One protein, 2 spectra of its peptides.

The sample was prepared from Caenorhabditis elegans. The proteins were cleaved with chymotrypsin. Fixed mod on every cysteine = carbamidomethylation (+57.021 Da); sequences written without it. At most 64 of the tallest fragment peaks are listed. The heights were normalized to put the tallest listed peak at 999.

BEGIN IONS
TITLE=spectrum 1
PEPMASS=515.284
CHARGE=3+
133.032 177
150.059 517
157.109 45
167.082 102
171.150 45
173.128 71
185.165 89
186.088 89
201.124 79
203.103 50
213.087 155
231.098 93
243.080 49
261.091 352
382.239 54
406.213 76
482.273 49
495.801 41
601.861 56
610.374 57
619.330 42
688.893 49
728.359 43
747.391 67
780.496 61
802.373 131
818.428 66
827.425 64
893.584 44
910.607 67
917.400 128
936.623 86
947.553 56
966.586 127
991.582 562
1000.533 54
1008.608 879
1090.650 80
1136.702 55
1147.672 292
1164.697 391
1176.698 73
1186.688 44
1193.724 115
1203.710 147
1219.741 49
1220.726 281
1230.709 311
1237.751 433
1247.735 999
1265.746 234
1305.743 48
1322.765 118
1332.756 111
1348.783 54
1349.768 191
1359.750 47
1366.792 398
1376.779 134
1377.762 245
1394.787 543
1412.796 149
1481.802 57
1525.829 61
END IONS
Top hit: RRLTPRLDVGTEM
Match confidence: 99%
Marked peaks:
1247.735 → b11-H2O+
1008.608 → b8+
991.582 → b8-NH3+
1394.787 → b12+
150.059 → y1+
1237.751 → a11+
1366.792 → a12+
1164.697 → b10+
261.091 → y2-H2O+
1147.672 → b10-NH3+
1377.762 → b12-NH3+
1265.746 → b11+
213.087 → int. TE-H2O
1376.779 → b12-H2O+
231.098 → int. TE
1090.650 → b9-NH3+
780.496 → b6+
1136.702 → a10+
382.239 → b6-NH3++
203.103 → int. TE-CO
482.273 → int. PRLD
688.893 → b12-H2O++
157.109 → b2++
893.584 → b7+
495.801 → b8-H2O++

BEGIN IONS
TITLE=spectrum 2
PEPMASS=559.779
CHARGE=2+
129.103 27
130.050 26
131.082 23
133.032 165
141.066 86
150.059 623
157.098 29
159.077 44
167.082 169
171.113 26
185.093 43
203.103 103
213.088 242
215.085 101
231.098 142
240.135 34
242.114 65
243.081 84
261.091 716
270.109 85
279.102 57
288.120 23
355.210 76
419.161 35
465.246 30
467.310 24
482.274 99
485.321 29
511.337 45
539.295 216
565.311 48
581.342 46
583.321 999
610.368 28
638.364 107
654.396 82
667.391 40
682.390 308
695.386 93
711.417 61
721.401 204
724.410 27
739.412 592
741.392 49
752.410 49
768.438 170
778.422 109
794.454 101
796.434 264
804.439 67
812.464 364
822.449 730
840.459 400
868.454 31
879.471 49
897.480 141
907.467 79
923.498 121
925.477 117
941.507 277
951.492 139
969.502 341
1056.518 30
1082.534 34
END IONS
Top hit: TPRLDVGTEM
Match confidence: 99%
Marked peaks:
583.321 → b5+
822.449 → b8-H2O+
261.091 → y2-H2O+
150.059 → y1+
739.412 → b7+
840.459 → b8+
812.464 → a8+
969.502 → b9+
682.390 → b6+
941.507 → a9+
213.088 → int. TE-H2O
721.401 → b7-H2O+
231.098 → int. TE
951.492 → b9-H2O+
638.364 → int. PRLDVG
203.103 → int. TE-CO
482.274 → int. PRLD
141.066 → int. GT-H2O
270.109 → int. GTE-H2O
654.396 → a6+
355.210 → b3+
711.417 → a7+
279.102 → y2+
565.311 → b5-H2O+
581.342 → int. PRLDV
159.077 → int. GT
419.161 → y4-H2O+
157.098 → int. VG
129.103 → int. VG-CO
171.113 → a2+
131.082 → int. GT-CO
288.120 → int. GTE

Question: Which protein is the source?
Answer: Mitochondrial import receptor subunit TOM40 homolog (tomm-40, Q18090).

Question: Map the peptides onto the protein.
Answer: RRLTPRLDVGTEM (159-171), TPRLDVGTEM (162-171).

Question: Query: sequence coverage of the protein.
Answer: Coverage = 13/301 residues = 4%.